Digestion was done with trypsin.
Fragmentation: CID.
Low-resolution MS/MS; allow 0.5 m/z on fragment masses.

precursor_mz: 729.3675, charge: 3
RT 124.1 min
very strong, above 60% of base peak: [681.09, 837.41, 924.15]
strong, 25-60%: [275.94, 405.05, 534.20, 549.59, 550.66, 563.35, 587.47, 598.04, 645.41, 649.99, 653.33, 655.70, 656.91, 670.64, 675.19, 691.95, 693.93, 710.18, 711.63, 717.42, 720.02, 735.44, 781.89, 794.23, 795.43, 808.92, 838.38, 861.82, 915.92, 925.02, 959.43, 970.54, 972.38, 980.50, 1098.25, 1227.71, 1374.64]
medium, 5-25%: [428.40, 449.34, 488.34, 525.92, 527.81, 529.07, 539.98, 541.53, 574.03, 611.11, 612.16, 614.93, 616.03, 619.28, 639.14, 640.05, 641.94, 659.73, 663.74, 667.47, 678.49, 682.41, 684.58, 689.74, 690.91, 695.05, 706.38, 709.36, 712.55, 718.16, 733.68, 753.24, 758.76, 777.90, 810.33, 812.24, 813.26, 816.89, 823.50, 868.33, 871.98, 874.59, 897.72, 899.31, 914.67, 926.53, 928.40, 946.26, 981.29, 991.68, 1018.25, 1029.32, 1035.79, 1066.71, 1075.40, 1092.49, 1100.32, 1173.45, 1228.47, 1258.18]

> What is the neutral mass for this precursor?
2185.081 Da, obtained as 3 × (m/z − 1.00728).

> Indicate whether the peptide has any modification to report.
No, none.

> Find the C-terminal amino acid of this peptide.
The residue is arginine (R).

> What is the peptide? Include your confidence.
- LLIAELAISACEFMFEETR (near certain)

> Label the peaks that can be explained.
- 275.94: y2
- 405.05: y3
- 534.20: y4
- 681.09: y5
- 812.24: y6
- 959.43: y7
- 675.19: y11^2
- 924.15: y16^2
- 980.50: y17^2
- 653.33: b6
- 837.41: b8
- 549.59: b11^2
- 1227.71: b12
- 1374.64: b13
- 753.24: b14^2
- 794.23: y6-H2O
- 706.38: b7-H2O
- 838.38: b8+i

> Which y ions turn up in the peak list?
y2, y3, y4, y5, y6, y7, y11, y16 and y17.